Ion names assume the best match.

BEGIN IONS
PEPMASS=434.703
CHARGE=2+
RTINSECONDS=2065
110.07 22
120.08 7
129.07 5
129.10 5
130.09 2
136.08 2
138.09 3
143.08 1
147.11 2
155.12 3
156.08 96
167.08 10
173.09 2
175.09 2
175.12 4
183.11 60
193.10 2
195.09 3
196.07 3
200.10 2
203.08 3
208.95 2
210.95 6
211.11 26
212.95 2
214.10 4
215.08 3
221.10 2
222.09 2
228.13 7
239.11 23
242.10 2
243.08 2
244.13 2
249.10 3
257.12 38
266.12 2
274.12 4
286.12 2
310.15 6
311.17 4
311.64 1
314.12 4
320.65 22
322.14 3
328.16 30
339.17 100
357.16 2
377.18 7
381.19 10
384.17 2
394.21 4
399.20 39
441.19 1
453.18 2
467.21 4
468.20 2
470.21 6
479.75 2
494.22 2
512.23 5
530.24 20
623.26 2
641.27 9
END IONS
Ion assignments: y1 = 156.08, y2 = 257.12, y3 = 328.16, y4 = 399.20, y4²⁺ = 200.10, y5 = 530.24, b2 = 211.11, b3 = 339.17, b4 = 470.21, y2-H2O = 239.11, y3-H2O = 310.15, y4-H2O = 381.19, y5-H2O = 512.23, y6-NH3 = 641.27, y6-H2O²⁺ = 320.65, b2-H2O = 193.10, b3-NH3 = 322.14, b4-NH3 = 453.18, a2 = 183.11, a3 = 311.17, int. AA = 143.08, int. AT = 173.09, int. MA-CO = 175.09, int. MA = 203.08, int. VQ = 228.13, int. AAT = 244.13, int. MAA = 274.12, immonium H = 110.07
What it could be:
1. (pyro)-QVQMAATH, near certain, 99%
Share of listed intensity explained: 83%; Protein's organism: Homo sapiens

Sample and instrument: Sample source (organism): Homo sapiens. Fragmented by HCD.